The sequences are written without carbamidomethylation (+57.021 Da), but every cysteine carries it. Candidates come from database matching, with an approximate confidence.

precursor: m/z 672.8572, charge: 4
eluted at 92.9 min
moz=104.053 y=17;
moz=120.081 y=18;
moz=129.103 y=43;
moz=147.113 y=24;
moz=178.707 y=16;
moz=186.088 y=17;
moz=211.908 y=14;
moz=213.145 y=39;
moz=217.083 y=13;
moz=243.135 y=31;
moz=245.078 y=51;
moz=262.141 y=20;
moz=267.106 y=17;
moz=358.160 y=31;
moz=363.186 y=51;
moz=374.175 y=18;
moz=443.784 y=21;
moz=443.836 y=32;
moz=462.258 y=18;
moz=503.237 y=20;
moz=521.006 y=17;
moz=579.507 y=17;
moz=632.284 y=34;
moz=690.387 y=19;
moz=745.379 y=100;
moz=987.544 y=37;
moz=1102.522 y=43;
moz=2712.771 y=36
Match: GTSKEEIIDELLEMLVQANLVTDK
Estimated probability: 90%
Competing matches: n/a
Elemental formula: C116H198N28O42S
Calculated mass: 2687.3939 Da
Explained intensity: 70%
Observed mass: 2687.400 Da
Order not shown by the fragments: G1-E5, I8-E10, L11-L15, V16-L20
Explained peaks: 147.113 (y1); 262.141 (y2); 363.186 (y3); 462.258 (y4); 987.544 (y9); 503.237 (b5); 632.284 (b6); 745.379 (b7); 1102.522 (b10); 129.103 (y1-H2O); 186.088 (int(AN)); 217.083 (int(TD)); 243.135 (int(EI)); 245.078 (int(DE)); 358.160 (int(IDE)); 374.175 (int(LEM)); 104.053 (Imm-M)

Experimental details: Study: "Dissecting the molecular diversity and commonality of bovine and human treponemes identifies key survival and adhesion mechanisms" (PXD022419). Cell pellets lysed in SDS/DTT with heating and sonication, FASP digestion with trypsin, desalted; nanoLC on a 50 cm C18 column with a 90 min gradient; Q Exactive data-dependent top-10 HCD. Recorded for this sample: material: cell pellet. The digest was prepared with trypsin. Data were collected on Q Exactive.